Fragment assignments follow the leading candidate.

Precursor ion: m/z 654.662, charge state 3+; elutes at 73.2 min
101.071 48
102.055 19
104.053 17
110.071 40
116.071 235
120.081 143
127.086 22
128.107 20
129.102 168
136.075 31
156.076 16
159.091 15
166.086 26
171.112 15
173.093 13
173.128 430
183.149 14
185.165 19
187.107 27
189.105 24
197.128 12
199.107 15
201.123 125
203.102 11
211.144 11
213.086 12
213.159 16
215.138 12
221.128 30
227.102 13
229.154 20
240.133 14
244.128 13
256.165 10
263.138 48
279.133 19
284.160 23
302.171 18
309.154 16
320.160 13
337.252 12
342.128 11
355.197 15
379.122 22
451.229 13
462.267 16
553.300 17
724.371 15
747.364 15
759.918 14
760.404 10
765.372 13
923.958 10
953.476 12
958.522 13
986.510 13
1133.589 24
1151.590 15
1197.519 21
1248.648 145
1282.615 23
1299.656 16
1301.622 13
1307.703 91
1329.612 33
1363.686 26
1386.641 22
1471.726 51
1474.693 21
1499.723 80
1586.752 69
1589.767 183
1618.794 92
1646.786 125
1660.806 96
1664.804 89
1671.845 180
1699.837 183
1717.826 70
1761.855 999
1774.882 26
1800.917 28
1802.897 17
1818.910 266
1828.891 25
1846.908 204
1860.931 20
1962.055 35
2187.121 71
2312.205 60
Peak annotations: {"1761.855": "y(15)", "173.128": "a(2)", "1818.910": "a(16)", "116.071": "y(1)", "1846.908": "b(16)", "1699.837": "b(15)", "1589.767": "y(13)", "1671.845": "a(15)", "1248.648": "y(10)", "120.081": "Imm-F", "201.123": "b(2)", "1660.806": "y(14)", "1586.752": "b(14)", "263.138": "y(2)", "1363.686": "y(11)", "1828.891": "b(16)-H2O", "284.160": "b(3)-H2O", "1860.931": "y(16)", "102.055": "Imm-E", "302.171": "b(3)", "355.197": "b(4)-H2O", "171.112": "internal GL", "199.107": "internal PE-CO", "765.372": "b(13)(2+)", "227.102": "internal PE", "173.093": "internal TA", "342.128": "internal PED", "923.958": "b(16)(2+)"}
Match: TVTAPEDTRRIC[Carbamidomethyl]EGLFP (near certain, 99%)
Modified residues: carbamidomethylation on C12
Molecular formula: C84H136N24O28S
Explained intensity: 65%
Bond coverage: 10 of 16
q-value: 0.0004
From protein: Phosphomannomutase 2 (Pmm2, Q9Z2M7)
Location: 226-242
Species: Mus musculus
Stretches of unproven order: P5-E6, T8-E13

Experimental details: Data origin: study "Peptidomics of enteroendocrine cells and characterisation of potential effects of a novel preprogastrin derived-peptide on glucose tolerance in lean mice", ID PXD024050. The sample was taken from Mus musculus. Digestion: none; peptides measured without protease treatment. For these measurements the instrument was Q Exactive.